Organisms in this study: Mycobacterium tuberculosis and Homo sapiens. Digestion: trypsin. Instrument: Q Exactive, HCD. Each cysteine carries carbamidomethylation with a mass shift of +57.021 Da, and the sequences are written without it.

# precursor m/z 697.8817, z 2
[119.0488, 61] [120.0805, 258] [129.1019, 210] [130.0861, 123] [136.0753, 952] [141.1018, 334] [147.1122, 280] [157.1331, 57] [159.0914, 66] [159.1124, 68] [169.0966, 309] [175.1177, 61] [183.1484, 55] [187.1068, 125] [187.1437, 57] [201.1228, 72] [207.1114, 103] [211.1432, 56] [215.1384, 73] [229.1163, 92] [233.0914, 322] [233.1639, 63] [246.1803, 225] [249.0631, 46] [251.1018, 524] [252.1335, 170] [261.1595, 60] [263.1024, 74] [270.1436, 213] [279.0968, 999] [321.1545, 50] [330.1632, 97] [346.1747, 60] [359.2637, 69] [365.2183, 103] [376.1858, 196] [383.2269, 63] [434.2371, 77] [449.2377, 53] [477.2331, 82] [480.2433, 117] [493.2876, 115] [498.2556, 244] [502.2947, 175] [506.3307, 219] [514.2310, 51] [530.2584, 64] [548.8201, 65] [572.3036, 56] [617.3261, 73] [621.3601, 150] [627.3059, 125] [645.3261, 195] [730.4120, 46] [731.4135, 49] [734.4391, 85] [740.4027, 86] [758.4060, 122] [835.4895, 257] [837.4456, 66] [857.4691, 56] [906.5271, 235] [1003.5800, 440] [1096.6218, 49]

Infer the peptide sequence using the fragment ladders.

Precursor m/z = 697.8817, charge = 2+, neutral mass = 1393.749 Da.

Reading the y ions from the C-terminus, with water plus a proton (19.018) as the start:
y1 147.1122: +128.0944 = K
y2 246.1803: +99.0681 = V
y3 359.2637: +113.0834 = L/I
y4 506.3307: +147.0670 = F
y5 621.3601: +115.0294 = D
y6 734.4391: +113.0790 = L/I
y7 835.4895: +101.0504 = T
y8 906.5271: +71.0376 = A
y9 1003.5800: +97.0529 = P
Interval from the last y ion to the full peptide (MH+): 391.18 = a gap, left open

Reading, N- to C-terminus: <gap 391.18>PATLDFLVK (unresolved stretches are given as masses). L stands for leucine or isoleucine, which have the same mass.

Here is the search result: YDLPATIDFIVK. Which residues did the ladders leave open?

YDL weighs 391.174, for the gap of 391.18.
The peptide's calculated mass is 1393.749 Da.

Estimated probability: 99%
Explained peaks: imm(F) 120.0805, y1-H2O 129.1019, y1-NH3 130.0861, imm(Y) 136.0753, int PA-CO 141.1018, y1 147.1122, int PA 169.0966, int LP-CO 183.1484, int TI-CO 187.1437, int DL-CO 201.1228, int LP 211.1432, int TI 215.1384, int DL 229.1163, int FI-CO 233.1639, y2 246.1803, a2 251.1018, int PAT-H2O 252.1335, int FI 261.1595, int DF 263.1024, int PAT 270.1436, b2 279.0968, int TID 330.1632, y3 359.2637, int IDF 376.1858, int LPAT 383.2269, int TIDF 477.2331, y9-H2O 2+ 493.2876, int PATID 498.2556, y9 2+ 502.2947, y4 506.3307, y5 621.3601, int PATIDF 645.3261, y6 734.4391, y7 835.4895, y8 906.5271, y9 1003.5800